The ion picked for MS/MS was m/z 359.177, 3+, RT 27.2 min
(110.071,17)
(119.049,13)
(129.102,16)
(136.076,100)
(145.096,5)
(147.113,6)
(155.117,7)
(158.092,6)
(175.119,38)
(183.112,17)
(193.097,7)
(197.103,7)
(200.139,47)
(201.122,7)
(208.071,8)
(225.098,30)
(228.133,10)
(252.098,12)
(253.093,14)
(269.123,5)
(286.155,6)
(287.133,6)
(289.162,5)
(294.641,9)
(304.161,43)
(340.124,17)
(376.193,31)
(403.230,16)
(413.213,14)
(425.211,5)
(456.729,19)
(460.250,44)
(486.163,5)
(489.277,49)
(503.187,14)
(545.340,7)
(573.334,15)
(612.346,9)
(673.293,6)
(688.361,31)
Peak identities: {"110.071": "imm H", "136.076": "imm Y", "158.092": "y(1)-NH3", "175.119": "y(1)", "197.103": "int(SH-CO)", "225.098": "int(SH)", "252.098": "b(4)++", "253.093": "int(HD)", "287.133": "y(2)-NH3", "304.161": "y(2)", "340.124": "int(SHD)", "403.230": "y(3)", "413.213": "y(7)++", "456.729": "y(8)++", "460.250": "y(4)", "503.187": "b(4)", "573.334": "y(5)", "673.293": "b(6)", "688.361": "y(6)"}
First choice: YSHDLGVER (0.99)
PTMs: none; Chemical formula: C46H70N14O16; Bonds covered: 8 of 8; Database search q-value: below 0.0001; Order taken from the database: none

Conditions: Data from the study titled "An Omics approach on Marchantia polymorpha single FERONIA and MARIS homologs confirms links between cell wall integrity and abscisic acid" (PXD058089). Taxonomy: Marchantia polymorpha. Sample conditions: run type: fraction series; material: thallus with rhizoids; pooled conditions: Tak-1, Tak-2, Mpfer-1, Mpmri-1; extract: strong cation exchange fractionation; fraction: SCX fraction 8. Proteins were subjected to digestion with trypsin. Peptides were fragmented with HCD and the spectra were recorded on Q Exactive Plus.